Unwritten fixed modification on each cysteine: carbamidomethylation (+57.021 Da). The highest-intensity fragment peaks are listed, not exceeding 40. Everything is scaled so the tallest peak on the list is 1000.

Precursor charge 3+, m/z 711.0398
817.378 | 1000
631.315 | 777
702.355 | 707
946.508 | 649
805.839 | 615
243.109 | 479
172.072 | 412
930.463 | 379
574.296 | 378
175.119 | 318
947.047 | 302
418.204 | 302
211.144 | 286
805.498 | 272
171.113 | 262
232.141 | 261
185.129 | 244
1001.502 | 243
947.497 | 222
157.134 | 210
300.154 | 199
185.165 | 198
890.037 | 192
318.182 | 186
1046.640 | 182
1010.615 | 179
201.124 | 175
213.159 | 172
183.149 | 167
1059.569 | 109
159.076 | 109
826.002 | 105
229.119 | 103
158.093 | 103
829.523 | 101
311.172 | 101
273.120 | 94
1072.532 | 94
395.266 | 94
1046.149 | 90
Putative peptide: VAFLSDLEAIAAIDAGGVGEGR [confident, 99%]
Formula: C93H151N25O32
Matched intensity: 55%
Protein match: TolB protein protein (MXAN_2422, Q1D9N1)
Species: Myxococcus xanthus
Residues the ladder does not order: V1-A2, L4-I10, G17-V18, G19-E20
Explained peaks:
  157.13 int. AI-CO
  158.09 y1-NH3
  171.11 b2
  175.12 y1
  185.13 int. AI
  201.12 int. LS
  229.12 int. DL
  232.14 y2
  300.15 int. AID
  318.18 b3
  418.20 y4
  574.30 y6
  631.32 y7
  702.36 y8
  817.38 y9
  930.46 y10
  1001.50 y11
  1059.57 b10
  1072.53 y12

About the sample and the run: The sample analysed here came from Myxococcus xanthus DK 1622. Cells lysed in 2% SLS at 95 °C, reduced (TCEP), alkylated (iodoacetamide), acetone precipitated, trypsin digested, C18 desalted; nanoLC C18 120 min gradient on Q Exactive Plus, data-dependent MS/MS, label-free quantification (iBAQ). Sample details: strain: DK1622 derivative. Enzyme: trypsin.